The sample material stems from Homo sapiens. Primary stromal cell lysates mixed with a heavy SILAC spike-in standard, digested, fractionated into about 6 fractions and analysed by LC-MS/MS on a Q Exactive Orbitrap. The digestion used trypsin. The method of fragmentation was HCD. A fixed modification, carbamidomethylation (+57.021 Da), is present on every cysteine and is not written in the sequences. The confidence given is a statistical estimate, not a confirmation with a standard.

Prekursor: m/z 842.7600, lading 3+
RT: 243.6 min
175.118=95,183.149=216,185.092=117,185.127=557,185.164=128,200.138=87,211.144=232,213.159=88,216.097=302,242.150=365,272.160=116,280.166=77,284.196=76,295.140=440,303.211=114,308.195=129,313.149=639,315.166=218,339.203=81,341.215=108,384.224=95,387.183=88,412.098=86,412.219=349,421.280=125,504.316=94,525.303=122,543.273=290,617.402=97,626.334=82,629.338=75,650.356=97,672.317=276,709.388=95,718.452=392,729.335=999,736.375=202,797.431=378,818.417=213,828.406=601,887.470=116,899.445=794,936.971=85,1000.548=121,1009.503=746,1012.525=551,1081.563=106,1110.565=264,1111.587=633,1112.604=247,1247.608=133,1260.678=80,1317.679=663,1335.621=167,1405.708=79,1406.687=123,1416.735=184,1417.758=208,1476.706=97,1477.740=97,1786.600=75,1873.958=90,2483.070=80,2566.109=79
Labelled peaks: y1 +R 175.118, y6 650.356, y7 +F 797.431, y9 +PD 1009.503, y10 +T 1110.565, y11 +H 1247.608, y13 +AS 1405.708, y14 +A 1476.706, y17^2 +PLW 936.971, b2 +PS 185.092, b3 +Q 313.149, b4 +V 412.219, b5 +L 525.303, b13 1416.735, b3-H2O 295.140, a4 384.224, int. GSA 216.097, int. SAL 272.160, int. SQV 315.166, int. QVL 341.215
Suggested sequence: PSQVLQ(+0.98)PLWAASHTPDFFGSALR (0.75); or PSQVLQPLWAASHTPDFFGSALR isolated at M+1 (0.20)
The 1 Da shift has two readings: isotope or deamidation.
Neutral mass: 2525.258 Da